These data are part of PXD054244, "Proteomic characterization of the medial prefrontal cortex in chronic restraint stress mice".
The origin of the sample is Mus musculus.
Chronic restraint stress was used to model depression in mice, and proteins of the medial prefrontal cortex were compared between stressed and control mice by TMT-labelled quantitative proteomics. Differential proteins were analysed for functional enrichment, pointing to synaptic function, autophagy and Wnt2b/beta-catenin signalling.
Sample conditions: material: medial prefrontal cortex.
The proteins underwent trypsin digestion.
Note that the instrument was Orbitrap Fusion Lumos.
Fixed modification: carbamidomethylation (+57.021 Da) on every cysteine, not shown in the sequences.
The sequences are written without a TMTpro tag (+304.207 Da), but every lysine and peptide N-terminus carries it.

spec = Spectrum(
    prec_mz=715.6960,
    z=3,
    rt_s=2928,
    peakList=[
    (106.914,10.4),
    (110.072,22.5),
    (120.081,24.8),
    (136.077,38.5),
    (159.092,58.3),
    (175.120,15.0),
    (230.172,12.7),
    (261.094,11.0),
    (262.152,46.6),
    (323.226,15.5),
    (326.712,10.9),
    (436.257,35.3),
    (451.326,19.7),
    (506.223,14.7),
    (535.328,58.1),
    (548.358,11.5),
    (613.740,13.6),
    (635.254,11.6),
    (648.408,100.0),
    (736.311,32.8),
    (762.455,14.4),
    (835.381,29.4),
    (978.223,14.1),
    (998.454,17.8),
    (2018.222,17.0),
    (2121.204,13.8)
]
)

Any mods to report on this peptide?
No modifications to list.

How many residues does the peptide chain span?
Residue count: 16.

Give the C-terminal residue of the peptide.
Arginine (R).

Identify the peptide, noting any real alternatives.
MVIWGANAYVTEEDSR (very high)

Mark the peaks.
  175.120 y1
  262.152 y2
  506.223 y4
  635.254 y5
  736.311 y6
  835.381 y7
  998.454 y8
  436.257 b1
  535.328 b2
  648.408 b3
  136.077 Imm-Y
  159.092 Imm-W